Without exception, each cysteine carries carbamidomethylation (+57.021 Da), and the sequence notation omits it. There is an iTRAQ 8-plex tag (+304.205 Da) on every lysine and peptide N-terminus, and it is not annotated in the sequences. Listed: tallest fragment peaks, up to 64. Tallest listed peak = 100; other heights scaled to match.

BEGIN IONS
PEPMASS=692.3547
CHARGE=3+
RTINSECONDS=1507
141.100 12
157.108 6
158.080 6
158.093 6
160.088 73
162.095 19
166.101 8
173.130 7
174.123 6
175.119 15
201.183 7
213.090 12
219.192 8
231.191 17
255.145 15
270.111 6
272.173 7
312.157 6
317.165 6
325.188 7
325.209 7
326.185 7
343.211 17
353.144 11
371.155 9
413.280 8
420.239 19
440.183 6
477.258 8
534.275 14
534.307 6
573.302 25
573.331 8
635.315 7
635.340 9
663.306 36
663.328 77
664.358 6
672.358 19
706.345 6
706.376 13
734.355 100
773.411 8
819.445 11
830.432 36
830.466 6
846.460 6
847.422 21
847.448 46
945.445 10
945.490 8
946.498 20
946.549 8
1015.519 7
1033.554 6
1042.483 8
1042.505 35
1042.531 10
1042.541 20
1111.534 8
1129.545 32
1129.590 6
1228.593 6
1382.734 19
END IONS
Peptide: DGGEALVSPDGTVTEAPR (prob. 0.99)
Mods: only the fixed ones
Precursor mass error: -3.0 ppm
Intensity explained: 56%
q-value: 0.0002
Source protein: Putative adenosylhomocysteinase 3 (Ahcyl2, Q68FL4)
Position in protein: 102-119
Residues the ladder does not order: P9-D10, T14-E15
Matched peaks:
y1-H2O 157.108
y1-NH3 158.093
y1 175.119
y2-NH3 255.145
y2 272.173
y3-NH3 326.185
y3 343.211
internal PDGT 371.155
b1 420.239
b2 477.258
b3 534.275
y5 573.302
b4 663.328
y6 672.358
b5 734.355
y7 773.411
a6 819.445
y8 830.432
b6 847.448
b7 946.498
b8-H2O 1015.519
b8 1033.554
y10 1042.505
y11-H2O 1111.534
y11 1129.545
y12 1228.593

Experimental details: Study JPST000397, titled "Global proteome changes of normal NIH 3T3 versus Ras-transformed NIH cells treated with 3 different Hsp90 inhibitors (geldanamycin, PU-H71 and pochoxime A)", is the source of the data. The sample derives from Mus musculus. Sample details: material: cultured fibroblast cells; time: 24 h treatment; medium: DMEM with 10% fetal bovine serum; mixed in run: normal NIH-3T3 and Ras-transformed NIH-3T3 cells treated with vehicle (DMSO), geldanamycin, PU-H71 or pochoxime A. Digestion: trypsin. Instrument used: TripleTOF 5600.